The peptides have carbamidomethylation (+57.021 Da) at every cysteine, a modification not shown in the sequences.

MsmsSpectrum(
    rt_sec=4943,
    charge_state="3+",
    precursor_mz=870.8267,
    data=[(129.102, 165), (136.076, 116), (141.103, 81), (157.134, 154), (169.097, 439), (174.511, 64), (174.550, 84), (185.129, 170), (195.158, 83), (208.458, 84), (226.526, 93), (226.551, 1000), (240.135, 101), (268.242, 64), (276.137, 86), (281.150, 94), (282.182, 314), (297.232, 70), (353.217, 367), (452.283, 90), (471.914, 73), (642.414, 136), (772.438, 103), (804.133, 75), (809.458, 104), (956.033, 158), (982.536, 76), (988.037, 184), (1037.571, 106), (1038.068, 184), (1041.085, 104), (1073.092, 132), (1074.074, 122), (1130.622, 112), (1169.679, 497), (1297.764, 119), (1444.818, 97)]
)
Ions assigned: 1169.679 (y11), 353.217 (b4), 282.182 (b3), 1038.068 (y19^2+ M+1), 988.037 (y18^2+), 185.129 (b2), 129.102 (y1-18), 956.033 (y18-64^2+), 157.134 (a2), 642.414 (y6), 1073.092 (y20^2+), 1297.764 (y12), 1037.571 (y19^2+), 809.458 (y23^3+), 1041.085 (y20-64^2+), 772.438 (y14^2+), 240.135 (internal APA), 1444.818 (y13)
Top hit: IAPALAVGCTIVM[+15.9949]KPSELTPLTALK, good
Theoretical neutral mass: 2609.4536 Da
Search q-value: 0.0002
Source protein: Aldehyde dehydrogenase domain-containing protein (FOMPIDRAFT_1168103, S8DXK2)
Location: 181-205
Precursor neutral mass: 2609.458 Da

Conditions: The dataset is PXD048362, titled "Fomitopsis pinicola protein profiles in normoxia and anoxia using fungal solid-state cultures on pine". Sample: Fomitopsis pinicola. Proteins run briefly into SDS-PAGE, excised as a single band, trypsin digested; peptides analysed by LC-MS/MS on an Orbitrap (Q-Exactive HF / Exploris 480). Enzymatic digestion was performed using trypsin. MS instrument: Orbitrap Exploris 480.